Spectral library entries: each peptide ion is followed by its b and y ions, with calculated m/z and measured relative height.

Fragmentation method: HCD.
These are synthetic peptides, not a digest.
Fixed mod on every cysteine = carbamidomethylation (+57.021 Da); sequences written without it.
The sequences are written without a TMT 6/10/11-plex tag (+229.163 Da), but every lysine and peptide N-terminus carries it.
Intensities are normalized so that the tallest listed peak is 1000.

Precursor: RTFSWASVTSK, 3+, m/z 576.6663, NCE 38
244.163; I=41 [b2^2]
361.213; I=82 [b4^2]
376.276; I=714 [y1]
386.271; I=20 [b1]
454.253; I=224 [b5^2]
463.308; I=551 [y2]
489.772; I=326 [b6^2]
533.288; I=490 [b7^2]
564.355; I=1000 [y3]
582.822; I=102 [b8^2]
633.346; I=61 [b9^2]
663.424; I=184 [y4]
721.419; I=61 [b4]
750.456; I=306 [y5]
821.493; I=143 [y6]
907.499; I=61 [b5]
978.536; I=82 [b6]
1065.568; I=102 [b7]

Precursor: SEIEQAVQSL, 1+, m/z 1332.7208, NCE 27
317.202; I=30 [b1]
347.193; I=10 [y3]
446.245; I=130 [b2]
559.329; I=190 [b3]
645.357; I=20 [y6]
688.371; I=350 [b4]
774.399; I=10 [y7]
816.430; I=440 [b5]
887.483; I=820 [y8]
986.536; I=1000 [b7]
1114.594; I=610 [b8]
1201.626; I=300 [b9]

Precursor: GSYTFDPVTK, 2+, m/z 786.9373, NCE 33
287.192; I=60 [b1]
374.224; I=90 [b2]
376.276; I=180 [y1]
477.323; I=190 [y2]
537.287; I=90 [b3]
576.392; I=20 [y3]
638.335; I=100 [b4]
673.445; I=1000 [y4]
785.403; I=60 [b5]
788.472; I=70 [y5]
900.430; I=650 [b6]
935.540; I=30 [y6]
997.483; I=10 [b7]
1036.588; I=30 [y7]
1096.551; I=40 [b8]
1197.599; I=10 [b9]
1199.651; I=10 [y8]

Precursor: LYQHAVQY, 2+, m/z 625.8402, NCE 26
182.081; I=30 [y1]
310.140; I=200 [y2]
343.254; I=30 [b1]
386.221; I=570 [b4^2]
409.208; I=60 [y3]
421.740; I=1000 [b5^2]
471.274; I=670 [b6^2]
506.318; I=40 [b2]
535.303; I=790 [b7^2]
634.376; I=310 [b3]
771.435; I=270 [b4]
842.472; I=390 [b5]
941.541; I=510 [b6]